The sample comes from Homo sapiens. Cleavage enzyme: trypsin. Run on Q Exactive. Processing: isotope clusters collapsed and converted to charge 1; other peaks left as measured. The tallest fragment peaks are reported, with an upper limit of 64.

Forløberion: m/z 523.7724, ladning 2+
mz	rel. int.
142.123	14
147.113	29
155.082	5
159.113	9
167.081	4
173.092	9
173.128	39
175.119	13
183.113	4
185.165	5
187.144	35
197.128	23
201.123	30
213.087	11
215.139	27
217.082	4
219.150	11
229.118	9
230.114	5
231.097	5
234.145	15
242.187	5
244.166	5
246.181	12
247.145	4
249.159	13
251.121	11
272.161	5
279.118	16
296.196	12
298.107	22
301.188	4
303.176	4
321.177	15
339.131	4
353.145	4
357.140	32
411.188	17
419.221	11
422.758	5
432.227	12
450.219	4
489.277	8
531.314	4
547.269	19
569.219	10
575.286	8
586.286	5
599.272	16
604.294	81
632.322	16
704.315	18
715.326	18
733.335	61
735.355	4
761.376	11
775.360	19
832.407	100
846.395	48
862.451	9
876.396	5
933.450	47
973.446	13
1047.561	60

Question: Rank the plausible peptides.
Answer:
* ITVEGPSESK 0.99

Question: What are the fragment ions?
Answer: y1 at 147.113; internal GP at 155.082; internal TV-28 at 173.128; internal TV-18 at 183.113; a2 at 187.144; b2-18 at 197.128; internal TV at 201.123; b2 at 215.139; internal SE at 217.082; internal VE at 229.118; y2 at 234.145; b3-18 at 296.196; y4 at 450.219; y5 at 547.269; y6-18 at 586.286; y6 at 604.294; y7-18 at 715.326; y7 at 733.335; y8 at 832.407; y9 at 933.450

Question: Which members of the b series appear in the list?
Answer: b2.

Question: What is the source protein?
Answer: Filamin-B (FLNB, O75369), residues 1363 to 1372.

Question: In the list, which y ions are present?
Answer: y1, y2, y4, y5, y6, y7, y8 and y9.

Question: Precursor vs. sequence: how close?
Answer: The expected m/z is 523.7719, making the error +1.0 ppm.